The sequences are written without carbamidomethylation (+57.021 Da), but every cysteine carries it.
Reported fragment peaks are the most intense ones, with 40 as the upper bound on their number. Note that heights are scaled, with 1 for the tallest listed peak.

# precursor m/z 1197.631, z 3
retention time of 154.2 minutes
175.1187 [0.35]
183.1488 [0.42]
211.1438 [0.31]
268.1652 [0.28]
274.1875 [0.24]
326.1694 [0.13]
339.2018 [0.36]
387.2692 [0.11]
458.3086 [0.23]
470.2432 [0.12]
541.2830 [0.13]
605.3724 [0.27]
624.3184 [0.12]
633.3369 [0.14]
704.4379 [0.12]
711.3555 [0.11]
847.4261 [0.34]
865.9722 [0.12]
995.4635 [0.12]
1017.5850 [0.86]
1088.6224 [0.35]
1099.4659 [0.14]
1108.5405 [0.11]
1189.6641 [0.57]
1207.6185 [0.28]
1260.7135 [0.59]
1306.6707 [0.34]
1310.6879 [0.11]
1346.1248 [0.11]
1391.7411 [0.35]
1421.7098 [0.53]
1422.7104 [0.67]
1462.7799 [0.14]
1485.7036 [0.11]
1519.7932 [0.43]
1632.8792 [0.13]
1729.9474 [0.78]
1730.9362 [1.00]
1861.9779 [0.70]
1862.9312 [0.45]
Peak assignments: 175.1187: y(1); 183.1488: int. IP-CO; 211.1438: int. IP; 268.1652: int. GIP; 274.1875: y(2); 326.1694: int. DPL; 339.2018: int. GIPA; 387.2692: y(3); 458.3086: y(4); 470.2432: int. PIGAM; 541.2830: int. PIGAMA; 605.3724: y(5); 633.3369: int. PAHDIV; 704.4379: y(6); 711.3555: b(14)^2; 865.9722: b(17)^2; 995.4635: b(10); 1017.5850: y(9); 1088.6224: y(10); 1108.5405: b(11); 1189.6641: y(11); 1207.6185: b(12); 1260.7135: y(12); 1306.6707: b(13); 1391.7411: y(13); 1421.7098: b(14); 1422.7104: b(14) iso1; 1462.7799: y(14); 1519.7932: y(15); 1632.8792: y(16); 1729.9474: y(17); 1730.9362: b(17); 1861.9779: b(18)
First choice: AADFGIPAHDIVVDPLVMPIGAMATAGQQVFALVR
Est. probability: 99%
Runners-up: none
Modified residues: none | Formula: C163H260N42O45S2 | Explained intensity: 89% | Order taken from the database: A1-D10, P15-V17, G27-Q29

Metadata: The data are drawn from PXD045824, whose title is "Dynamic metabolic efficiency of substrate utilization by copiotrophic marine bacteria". Species listed for the study: Alteromonas macleodii and Ruegeria pomeroyi DSS-3. Sample conditions: strain: DSS-3; material: cells; medium: acetate. The peptides come from proteins digested with trypsin. Instrument = Orbitrap Fusion.